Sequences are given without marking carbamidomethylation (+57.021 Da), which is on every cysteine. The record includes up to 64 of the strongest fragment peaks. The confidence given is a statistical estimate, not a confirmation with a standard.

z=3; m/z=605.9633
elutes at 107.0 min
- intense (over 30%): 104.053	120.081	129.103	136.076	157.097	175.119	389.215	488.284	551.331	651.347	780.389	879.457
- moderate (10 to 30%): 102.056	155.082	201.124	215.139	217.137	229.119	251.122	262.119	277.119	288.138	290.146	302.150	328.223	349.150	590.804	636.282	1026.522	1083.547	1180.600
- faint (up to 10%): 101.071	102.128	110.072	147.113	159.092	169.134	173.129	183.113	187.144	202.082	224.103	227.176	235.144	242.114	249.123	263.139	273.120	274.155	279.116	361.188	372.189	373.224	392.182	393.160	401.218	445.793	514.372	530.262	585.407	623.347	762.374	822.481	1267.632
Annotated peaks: 175.119 = y1, 290.146 = y2, 389.215 = y3, 488.284 = y4, 651.347 = y5, 780.389 = y6, 879.457 = y7, 1026.522 = y8, 1083.547 = y9, 1180.600 = y10, 590.804 = y10++, 1267.632 = y11, 157.097 = b1, 288.138 = b2, 636.282 = b5, 273.120 = y2-NH3, 372.189 = y3-NH3, 762.374 = y6-H2O, 129.103 = a1, 155.082 = int PG, 201.124 = int VE-CO, 202.082 = int NS, 224.103 = int SPG-H2O, 229.119 = int VE, 235.144 = int YV-CO, 242.114 = int SPG, 251.122 = int MF-CO, 262.119 = int FN, 263.139 = int YV, 279.116 = int MF, 302.150 = int PGF, 349.150 = int FNS, 392.182 = int VEY, 393.160 = int MFN, 401.218 = int PGFV, 530.262 = int PGFVE, 102.056 = Imm-E, 104.053 = Imm-M, 120.081 = Imm-F, 136.076 = Imm-Y
Call: [+43.0058]-LMFNSPGFVEYVVDR, high, 99%
Chemical formula: C83H122N20O24S
Theoretical neutral mass: 1814.8662 Da
Precursor mass error: +1.1 ppm
Backbone bonds with an ion: 13 of 14
Source protein: 26S proteasome non-ATPase regulatory subunit 5 (PSMD5, Q16401)
Residues: 430-444
Protein's organism: Homo sapiens
Measured neutral mass: 1814.868 Da
Stretches of unproven order: F3-N4

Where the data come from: Source organism: Homo sapiens. The sample: material: bladder tissue; method: LC-MS/MS, Q Exactive HF. The protease here was trypsin. Fragmentation was carried out by HCD.